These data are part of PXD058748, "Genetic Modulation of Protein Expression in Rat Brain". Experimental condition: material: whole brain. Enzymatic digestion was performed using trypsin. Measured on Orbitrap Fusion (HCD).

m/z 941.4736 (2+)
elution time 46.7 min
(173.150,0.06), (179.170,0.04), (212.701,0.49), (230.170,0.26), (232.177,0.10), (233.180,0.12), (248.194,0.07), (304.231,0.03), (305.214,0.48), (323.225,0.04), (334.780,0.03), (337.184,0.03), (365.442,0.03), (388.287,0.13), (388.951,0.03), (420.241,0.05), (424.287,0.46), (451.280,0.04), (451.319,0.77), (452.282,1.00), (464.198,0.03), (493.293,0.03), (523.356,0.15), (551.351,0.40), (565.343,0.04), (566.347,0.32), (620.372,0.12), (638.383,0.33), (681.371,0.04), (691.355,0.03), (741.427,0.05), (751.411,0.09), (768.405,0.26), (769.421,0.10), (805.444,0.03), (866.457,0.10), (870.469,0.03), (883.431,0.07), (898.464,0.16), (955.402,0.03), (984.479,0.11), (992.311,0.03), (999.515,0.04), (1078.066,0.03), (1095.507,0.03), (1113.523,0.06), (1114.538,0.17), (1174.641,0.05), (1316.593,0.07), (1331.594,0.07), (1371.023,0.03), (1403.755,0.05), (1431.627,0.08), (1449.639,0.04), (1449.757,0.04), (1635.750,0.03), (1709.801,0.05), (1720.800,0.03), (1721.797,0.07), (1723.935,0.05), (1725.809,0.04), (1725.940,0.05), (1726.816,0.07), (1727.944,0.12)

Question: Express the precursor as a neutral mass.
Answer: Evaluating 2 × (m/z − 1.00728) gives 1880.933 Da.

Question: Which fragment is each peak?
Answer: 305.214 tag ion | 424.287 a1 | 451.319 y1 | 452.282 b1 | 523.356 a2 | 551.351 b2 | 566.347 y2 | 620.372 b3-18 | 638.383 b3 | 681.371 y3 | 741.427 a4 | 751.411 b4-18 | 768.405 y4 | 769.421 b4 | 870.469 a5 | 883.431 y5 | 898.464 b5 | 984.479 y6 | 999.515 b6 | 1095.507 y7-18 | 1113.523 y7 | 1114.538 b7 | 1316.593 b9 | 1331.594 y9 | 1431.627 b10

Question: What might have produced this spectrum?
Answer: [TMTpro]-FVSMETDSDDK[TMTpro], probability 0.99

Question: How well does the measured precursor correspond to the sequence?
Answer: The theoretical value, m/z 941.4734, yields a relative error of +0.2 ppm.